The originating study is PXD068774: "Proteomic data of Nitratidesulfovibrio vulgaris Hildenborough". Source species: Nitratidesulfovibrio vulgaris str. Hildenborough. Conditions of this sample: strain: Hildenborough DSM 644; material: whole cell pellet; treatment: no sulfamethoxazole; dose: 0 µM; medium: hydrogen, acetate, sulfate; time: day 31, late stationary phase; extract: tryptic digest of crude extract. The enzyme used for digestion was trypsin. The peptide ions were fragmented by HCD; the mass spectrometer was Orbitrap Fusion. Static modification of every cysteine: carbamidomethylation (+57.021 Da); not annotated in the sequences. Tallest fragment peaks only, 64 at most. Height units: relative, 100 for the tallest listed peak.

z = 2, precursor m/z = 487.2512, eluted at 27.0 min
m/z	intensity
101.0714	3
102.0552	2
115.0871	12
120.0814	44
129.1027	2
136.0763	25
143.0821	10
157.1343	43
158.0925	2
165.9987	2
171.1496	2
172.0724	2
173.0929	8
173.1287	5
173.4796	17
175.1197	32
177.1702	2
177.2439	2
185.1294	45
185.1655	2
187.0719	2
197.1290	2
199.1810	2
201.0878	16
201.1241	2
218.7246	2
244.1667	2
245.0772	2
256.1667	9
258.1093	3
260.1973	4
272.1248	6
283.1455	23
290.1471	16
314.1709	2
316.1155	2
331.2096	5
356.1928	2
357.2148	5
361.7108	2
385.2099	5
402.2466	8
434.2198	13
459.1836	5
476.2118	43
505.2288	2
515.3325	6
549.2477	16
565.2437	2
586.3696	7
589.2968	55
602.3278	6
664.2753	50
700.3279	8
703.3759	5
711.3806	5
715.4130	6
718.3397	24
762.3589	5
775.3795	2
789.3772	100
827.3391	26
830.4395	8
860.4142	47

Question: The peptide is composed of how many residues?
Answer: It contains 9 residues.

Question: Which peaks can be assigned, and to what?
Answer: 175.12 y1 +R | 290.15 y2 +D | 476.21 y4 +GE | 589.30 y5 +L | 718.34 y6 +E | 789.38 y7 +A | 860.41 y8 +A | 185.13 b2 +LA | 256.17 b3 +A | 385.21 b4 +E | 158.09 y1-NH3 | 459.18 y4-NH3 | 700.33 y6-H2O | 157.13 a2 | 357.21 a4 | 173.09 int. AE-CO | 187.07 int. GE | 201.09 int. AE | 245.08 int. ED | 272.12 int. AAE | 314.17 int. AEL | 102.06 E immonium

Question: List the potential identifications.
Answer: LAAELGEDR [99%]
Apparently also in the isolation window: AADEALAGVR/2 at m/z 486.76, with 143.08 b2 | 258.11 b3 | 331.21 y3 | 402.25 y4 | 515.33 y5 | 586.37 y6 | 715.41 y7 | 830.44 y8